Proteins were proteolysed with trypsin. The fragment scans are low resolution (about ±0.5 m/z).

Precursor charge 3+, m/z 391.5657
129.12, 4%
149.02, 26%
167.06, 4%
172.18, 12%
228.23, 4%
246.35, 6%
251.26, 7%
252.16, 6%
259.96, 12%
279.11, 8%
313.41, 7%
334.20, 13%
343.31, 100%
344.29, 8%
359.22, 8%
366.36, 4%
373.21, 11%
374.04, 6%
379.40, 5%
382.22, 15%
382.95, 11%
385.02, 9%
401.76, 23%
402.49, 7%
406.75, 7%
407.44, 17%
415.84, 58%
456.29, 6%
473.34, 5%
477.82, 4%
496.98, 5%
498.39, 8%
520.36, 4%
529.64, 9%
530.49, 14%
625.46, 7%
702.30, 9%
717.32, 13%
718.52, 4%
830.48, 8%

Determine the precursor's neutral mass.
The m/z less the proton mass (1.00728), all multiplied by 3, is 1171.675 Da.

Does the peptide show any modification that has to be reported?
No, nothing to report.

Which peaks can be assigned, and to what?
y(3)+ +PAR at 343.31 | y(3)++ at 172.18 | y(8)++ at 473.34 | b(2)+ +VK at 228.23 | b(7)+ at 830.48 | b(7)++ at 415.84 | b(7)-H2O++ at 406.75 | y(6)++ or b(6)++ at 359.22 | b(6)+ or y(6)+ at 717.32

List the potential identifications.
VKLDFNIPAR (prob. 99%)

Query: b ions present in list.
b2 and b7.

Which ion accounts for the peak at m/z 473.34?
m/z 473.34 corresponds to y(8)++, i.e. the last 8 residues (LDFNIPAR), charge 2+.

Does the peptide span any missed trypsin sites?
Number missed: 1, directly after K2.